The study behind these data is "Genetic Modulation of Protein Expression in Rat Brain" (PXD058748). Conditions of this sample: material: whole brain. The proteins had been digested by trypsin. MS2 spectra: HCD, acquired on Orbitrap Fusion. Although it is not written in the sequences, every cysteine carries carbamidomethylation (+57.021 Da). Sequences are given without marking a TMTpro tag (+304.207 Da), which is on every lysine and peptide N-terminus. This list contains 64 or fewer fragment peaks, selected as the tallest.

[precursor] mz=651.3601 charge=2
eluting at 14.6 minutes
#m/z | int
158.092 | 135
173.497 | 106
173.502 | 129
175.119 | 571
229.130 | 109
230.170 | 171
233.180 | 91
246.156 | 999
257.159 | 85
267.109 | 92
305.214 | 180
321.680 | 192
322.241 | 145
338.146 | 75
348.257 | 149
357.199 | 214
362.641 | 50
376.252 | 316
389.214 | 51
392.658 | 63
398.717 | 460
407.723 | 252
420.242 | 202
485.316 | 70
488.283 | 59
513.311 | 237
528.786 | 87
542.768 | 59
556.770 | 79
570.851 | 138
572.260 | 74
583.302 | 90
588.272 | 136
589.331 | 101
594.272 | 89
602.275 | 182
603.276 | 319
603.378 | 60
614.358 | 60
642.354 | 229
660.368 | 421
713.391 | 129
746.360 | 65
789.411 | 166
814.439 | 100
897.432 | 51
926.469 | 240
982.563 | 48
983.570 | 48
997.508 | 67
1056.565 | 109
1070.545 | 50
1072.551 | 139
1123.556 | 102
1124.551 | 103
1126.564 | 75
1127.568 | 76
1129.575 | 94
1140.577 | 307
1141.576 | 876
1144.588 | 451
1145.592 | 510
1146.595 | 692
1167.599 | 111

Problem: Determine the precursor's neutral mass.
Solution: First m/z − 1.00728, then × 2: 1300.706 Da.

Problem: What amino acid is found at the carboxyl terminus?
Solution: Arginine, R.

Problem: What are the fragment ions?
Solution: 175.119: y1+ +R, 246.156: y2+ +A, 488.283: y4+ +LE, 589.331: y5+ +T, 660.368: y6+ +A, 789.411: y7+ +E, 926.469: y8+ +H, 376.252: b1+ +A, 513.311: b2+ +H, 642.354: b3+ +E, 713.391: b4+ +A, 357.199: b4++, 814.439: b5+ +T, 407.723: b5++, 1056.565: b7+ +LE, 528.786: b7++, 158.092: y1-NH3+, 229.130: y2-NH3+, 321.680: y6-H2O++, 398.717: b5-H2O++, 348.257: a1+, 485.316: a2+, 614.358: a3+, 267.109: int. HE, 338.146: int. HEA, 305.214: intact tag

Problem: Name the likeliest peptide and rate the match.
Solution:
- AHEATLEAR	very high, 99%

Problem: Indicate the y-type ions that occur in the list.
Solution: y1, y2, y4, y5, y6, y7 and y8.

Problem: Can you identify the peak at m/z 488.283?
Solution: The identity of the m/z 488.283 peak is y4+: the last 4 residues (LEAR), charge 1+.

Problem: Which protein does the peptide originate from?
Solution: ELKS/Rab6-interacting/CAST family member 1 (Erc1, Q811U3), residues 692 to 700.

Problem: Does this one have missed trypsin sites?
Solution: There are none.